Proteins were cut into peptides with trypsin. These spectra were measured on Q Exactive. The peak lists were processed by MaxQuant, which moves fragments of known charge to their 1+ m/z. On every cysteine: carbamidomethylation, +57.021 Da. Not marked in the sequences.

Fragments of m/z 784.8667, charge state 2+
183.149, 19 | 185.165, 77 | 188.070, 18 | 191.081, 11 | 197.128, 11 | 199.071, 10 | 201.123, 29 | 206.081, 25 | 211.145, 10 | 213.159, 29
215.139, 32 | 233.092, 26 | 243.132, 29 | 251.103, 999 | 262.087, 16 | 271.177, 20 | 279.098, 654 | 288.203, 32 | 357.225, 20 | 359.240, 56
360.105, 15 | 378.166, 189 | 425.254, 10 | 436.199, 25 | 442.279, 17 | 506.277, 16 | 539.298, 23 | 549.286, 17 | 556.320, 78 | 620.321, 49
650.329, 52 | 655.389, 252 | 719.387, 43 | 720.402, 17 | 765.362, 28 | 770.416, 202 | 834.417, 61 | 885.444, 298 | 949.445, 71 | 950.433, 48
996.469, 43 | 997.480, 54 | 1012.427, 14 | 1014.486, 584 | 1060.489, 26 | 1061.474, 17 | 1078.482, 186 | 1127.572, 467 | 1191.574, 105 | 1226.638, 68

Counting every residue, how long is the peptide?
13 amino acid residues.

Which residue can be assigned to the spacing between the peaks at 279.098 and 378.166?
The gap comes to 99.068. The residue that fits is valine (V), residue mass 99.068.

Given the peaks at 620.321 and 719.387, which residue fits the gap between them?
Peak-to-peak difference 99.066; matches valine (V), residue mass 99.068.

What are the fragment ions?
185.165 = int. VI-CO | 213.159 = int. VI | 251.103 = a2 | 262.087 = int. NM(ox) | 271.177 = y2-NH3 | 279.098 = b2 | 288.203 = y2 | 359.240 = y3 | 360.105 = int. EDD | 378.166 = b3 | 442.279 = y4-CH4SO | 506.277 = y4 | 556.320 = y5-CH4SO | 620.321 = y5 | 655.389 = y6-CH4SO | 719.387 = y6 | 770.416 = y7-CH4SO | 834.417 = y7 | 885.444 = y8-CH4SO | 949.445 = y8 | 1014.486 = y9-CH4SO | 1078.482 = y9 | 1127.572 = y10-CH4SO | 1191.574 = y10 | 1226.638 = y11-CH4SO

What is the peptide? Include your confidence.
DYVIEDDVNM(ox)AIR, probability 99%

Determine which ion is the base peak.
It is a2 at m/z 251.103: the first 2 residues (DY), charge 1+, minus CO.

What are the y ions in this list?
y2, y3, y4, y5, y6, y7, y8, y9 and y10.

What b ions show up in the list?
b2 and b3.

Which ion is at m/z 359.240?
m/z 359.240 represents y3, namely the last 3 residues (AIR), charge 1+.